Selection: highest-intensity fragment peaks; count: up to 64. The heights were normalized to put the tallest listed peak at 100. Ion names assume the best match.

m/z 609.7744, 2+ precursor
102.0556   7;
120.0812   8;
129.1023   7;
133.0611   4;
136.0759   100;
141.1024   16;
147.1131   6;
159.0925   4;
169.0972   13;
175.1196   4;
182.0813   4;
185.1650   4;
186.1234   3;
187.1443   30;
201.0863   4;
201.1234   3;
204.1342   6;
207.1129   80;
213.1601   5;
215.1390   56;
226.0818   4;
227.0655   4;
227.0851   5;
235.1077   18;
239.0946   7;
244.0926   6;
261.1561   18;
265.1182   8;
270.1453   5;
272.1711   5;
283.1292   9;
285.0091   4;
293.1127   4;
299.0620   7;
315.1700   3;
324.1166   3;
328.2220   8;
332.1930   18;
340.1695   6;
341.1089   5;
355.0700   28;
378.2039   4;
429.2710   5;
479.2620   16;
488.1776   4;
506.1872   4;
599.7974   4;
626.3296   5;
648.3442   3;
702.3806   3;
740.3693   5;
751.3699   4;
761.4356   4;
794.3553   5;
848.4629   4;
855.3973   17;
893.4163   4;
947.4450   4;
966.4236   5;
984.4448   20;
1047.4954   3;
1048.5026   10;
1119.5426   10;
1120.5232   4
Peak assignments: {"y1": 147.11, "y2": 204.13, "y3": 261.16, "y4": 332.19, "y5": 479.26, "y6": 626.33, "y7": 740.37, "y8": 855.40, "y9": 984.44, "b2": 235.11, "y1-H2O": 129.10, "y2-H2O": 186.12, "y4-NH3": 315.17, "y9-H2O": 966.42, "a2": 207.11, "int YE-CO": 265.12, "int YE": 293.11, "int EDNF": 506.19, "imm. E": 102.06, "imm. F": 120.08, "imm. Y": 136.08}
Putative peptide: AYEDNFFAGGK
Confidence: 99%
Modified residues: none
Molecular formula: C56H75N13O18
Precursor error: -0.9 ppm
Intensity explained: 52%
Bonds covered: 9 of 10
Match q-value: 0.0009
Residues whose order the peaks leave open: A1-Y2

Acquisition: The peptides come from proteins digested with trypsin. Tandem mass spectra were obtained on Q Exactive HF by means of HCD fragmentation.